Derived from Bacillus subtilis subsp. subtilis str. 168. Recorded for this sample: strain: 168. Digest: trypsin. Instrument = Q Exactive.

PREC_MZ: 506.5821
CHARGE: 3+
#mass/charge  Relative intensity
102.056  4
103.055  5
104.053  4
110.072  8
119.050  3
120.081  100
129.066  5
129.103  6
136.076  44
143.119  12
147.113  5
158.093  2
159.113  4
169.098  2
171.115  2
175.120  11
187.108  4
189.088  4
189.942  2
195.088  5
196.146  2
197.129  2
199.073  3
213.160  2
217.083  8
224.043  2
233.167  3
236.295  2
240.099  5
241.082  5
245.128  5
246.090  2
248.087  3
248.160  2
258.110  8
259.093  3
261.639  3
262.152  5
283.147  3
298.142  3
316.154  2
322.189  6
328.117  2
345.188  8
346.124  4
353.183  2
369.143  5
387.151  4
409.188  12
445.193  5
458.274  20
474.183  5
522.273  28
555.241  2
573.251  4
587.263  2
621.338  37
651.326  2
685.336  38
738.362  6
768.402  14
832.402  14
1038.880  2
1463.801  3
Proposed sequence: VSEEQLFYLM[+15.9949]SR
Reliability: confident, 99%
Also possible: -
Theoretical neutral mass: 1516.7232 Da
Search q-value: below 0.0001
Protein: Iron-sulfur cluster assembly protein SufB (sufB, O32162)
Measured neutral mass: 1516.724 Da
Stretches of unproven order: V1-S2
Peak annotations:
imm. E 102.056
imm. M 104.053
imm. F 120.081
imm. Y 136.076
y(1)-NH3 158.093
a(2) 159.113
b(2)-H2O 169.098
y(1) 175.120
b(2) 187.108
internal SE-CO 189.088
internal SE-H2O 199.073
internal SE 217.083
internal EQ-H2O 240.099
internal EE-H2O 241.082
y(2)-NH3 245.128
internal EQ 258.110
internal EE 259.093
y(4)++ 261.639
y(2) 262.152
b(3)-H2O 298.142
b(3) 316.154
internal SEE-H2O 328.117
y(3)-CH4SO 345.188
internal SEE 346.124
internal EEQ-H2O 369.143
internal EEQ 387.151
y(3) 409.188
b(4) 445.193
y(4)-CH4SO 458.274
internal SEEQ 474.183
y(4) 522.273
b(5)-H2O 555.241
b(5) 573.251
y(5)-CH4SO 621.338
y(5) 685.336
y(6)-CH4SO 768.402
y(6) 832.402